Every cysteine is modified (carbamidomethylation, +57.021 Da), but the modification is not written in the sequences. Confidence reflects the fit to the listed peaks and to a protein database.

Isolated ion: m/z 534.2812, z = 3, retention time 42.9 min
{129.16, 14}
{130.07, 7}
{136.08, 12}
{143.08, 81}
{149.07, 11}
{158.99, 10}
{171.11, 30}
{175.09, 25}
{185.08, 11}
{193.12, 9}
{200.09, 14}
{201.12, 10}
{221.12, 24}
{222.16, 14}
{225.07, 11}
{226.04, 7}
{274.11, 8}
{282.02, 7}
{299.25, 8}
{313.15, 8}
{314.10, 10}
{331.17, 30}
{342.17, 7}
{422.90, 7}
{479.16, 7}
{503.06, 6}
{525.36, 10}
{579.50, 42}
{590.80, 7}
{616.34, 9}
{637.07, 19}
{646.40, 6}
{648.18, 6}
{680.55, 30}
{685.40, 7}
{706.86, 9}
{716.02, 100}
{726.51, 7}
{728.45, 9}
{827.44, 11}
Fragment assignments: 175.09 y1 +R, 331.17 y2 +R, 503.06 y4 +GD, 616.34 y5 +I, 422.90 y7²⁺ +VE, 479.16 y8²⁺ +I, 579.50 y10²⁺ +AE, 637.07 y11²⁺ +D, 680.55 y12²⁺ +S, 716.02 y13²⁺ +A, 171.11 b2 +AV, 313.15 y2-H2O, 728.45 y6-NH3, 827.44 y7-NH3, 706.86 y13-H2O²⁺, 143.08 a2
Sequences that fit:
  AVASDAEIVEIGDRR (0.99)
Modified residues: none
Elemental formula: C66H113N21O25
Matched intensity: 64%
Bonds covered: 10 of 14

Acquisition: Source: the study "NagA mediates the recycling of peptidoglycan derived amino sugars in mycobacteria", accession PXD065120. Derived from Mycolicibacterium smegmatis. The sample: material: whole cells; medium: Middlebrook 7H9; time: mid-exponential phase (OD600 0.8); genotype: nagA deletion mutant. The digesting enzyme was trypsin. Spectra were acquired on Orbitrap Fusion. Expect fragment mass errors of up to 0.5 m/z.